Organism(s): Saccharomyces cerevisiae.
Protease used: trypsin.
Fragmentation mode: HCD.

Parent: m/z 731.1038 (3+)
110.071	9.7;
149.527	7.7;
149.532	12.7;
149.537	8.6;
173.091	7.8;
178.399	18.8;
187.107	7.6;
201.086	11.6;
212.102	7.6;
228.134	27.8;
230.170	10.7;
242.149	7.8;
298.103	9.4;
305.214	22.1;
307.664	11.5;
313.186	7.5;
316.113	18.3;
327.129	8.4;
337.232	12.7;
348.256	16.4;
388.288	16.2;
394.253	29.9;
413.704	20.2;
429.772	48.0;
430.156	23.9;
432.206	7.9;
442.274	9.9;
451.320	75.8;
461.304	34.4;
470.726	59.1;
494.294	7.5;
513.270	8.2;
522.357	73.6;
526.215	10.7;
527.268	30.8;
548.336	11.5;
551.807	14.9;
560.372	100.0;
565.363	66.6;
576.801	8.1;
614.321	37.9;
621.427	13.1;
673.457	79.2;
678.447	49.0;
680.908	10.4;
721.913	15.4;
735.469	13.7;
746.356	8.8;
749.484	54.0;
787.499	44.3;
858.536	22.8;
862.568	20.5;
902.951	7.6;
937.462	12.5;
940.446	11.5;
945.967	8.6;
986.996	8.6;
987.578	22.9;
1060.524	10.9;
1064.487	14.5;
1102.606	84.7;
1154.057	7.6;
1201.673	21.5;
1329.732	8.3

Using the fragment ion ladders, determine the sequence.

The precursor has m/z 731.1038 and charge 3+, which gives a neutral mass of 2190.290 Da.

y fragments, read from the C-terminus, starting with one water and one proton (19.018):
y1 451.320: +432.302 = K(+304.21)
y2 565.363: +114.043 = N
y3 678.447: +113.084 = L/I
y4 749.484: +71.037 = A
y5 862.568: +113.084 = L/I
Difference between MH+ and the last y ion: 1328.73 = a gap, not read here

Reading the b ions from the N-terminus, with a proton (1.007) as the start:
b? 461.304: +460.297 = a gap that may be R, or G + V, after taking off the terminal +304.21 (this step gives no order)
b? 560.372: +99.068 = V
b? 673.457: +113.085 = L/I
b? 787.499: +114.042 = N
b? 858.536: +71.037 = A
b? 987.578: +129.042 = E
b? 1102.606: +115.028 = D
b? 1201.673: +99.067 = V
b? 1329.732: +128.059 = Q

Putting the steps together: <gap 460.297>VLNAEDVQLALNK(tmtpro). This is not a full sequence. Each L may be isoleucine.

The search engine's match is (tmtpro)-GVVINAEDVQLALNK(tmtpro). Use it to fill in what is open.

460.297 Da is (tmtpro)-GV, whose residues add up to 460.297.
Calculated mass 2190.287 Da; observed 2190.290 Da.

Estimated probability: 99%
Annotation:
560.372,b_3
1102.606,b_8
673.457,b_4
451.320,y_1
565.363,y_2
749.484,y_4
678.447,y_3
787.499,b_5
461.304,b_2
228.134,internal-IN
430.156,internal-NAED
987.578,b_7
858.536,b_6
305.214,whole tag
1201.673,b_9
862.568,y_5
316.113,internal-AED
201.086,internal-AE
548.336,y_2-NH3
298.103,internal-AED-H2O
1329.732,b_10
242.149,internal-QL
173.091,internal-AE-CO
313.186,internal-QLA